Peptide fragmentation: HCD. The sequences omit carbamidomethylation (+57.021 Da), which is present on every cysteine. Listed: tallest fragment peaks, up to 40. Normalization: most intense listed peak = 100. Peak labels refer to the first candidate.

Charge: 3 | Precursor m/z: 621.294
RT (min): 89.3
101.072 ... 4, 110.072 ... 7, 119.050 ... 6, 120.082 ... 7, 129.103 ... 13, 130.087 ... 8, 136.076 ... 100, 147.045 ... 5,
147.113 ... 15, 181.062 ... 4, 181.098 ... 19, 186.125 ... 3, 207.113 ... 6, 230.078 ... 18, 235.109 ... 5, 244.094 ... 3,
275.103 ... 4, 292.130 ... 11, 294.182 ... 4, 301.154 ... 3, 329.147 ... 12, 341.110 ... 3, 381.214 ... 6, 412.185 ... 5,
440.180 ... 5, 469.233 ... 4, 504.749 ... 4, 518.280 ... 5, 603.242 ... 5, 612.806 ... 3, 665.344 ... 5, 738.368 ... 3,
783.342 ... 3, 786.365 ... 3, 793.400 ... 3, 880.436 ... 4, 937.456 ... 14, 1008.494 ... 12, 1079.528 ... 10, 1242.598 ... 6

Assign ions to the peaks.
147.113: y1
294.182: y2
381.214: y3
518.280: y4
665.344: y5
793.400: y6
880.436: y7
937.456: y8
469.233: y8^2+
1008.494: y9
504.749: y9^2+
1079.528: y10
1242.598: y11
292.130: b2
783.342: b6
129.103: y1-18
130.087: y1-17
275.103: b2-17
603.242: b5-17
207.113: int. YA-28
230.078: int. DN
235.109: int. YA
244.094: int. QD
329.147: int. DNV
101.072: immonium Q
110.072: immonium H
120.082: immonium F
136.076: immonium Y

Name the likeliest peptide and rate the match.
YQDNVYAAGSQFHSFK
Certainty: 99%

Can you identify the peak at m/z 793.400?
The identity of the m/z 793.400 peak is y6: the last 6 residues (QFHSFK), charge 1+.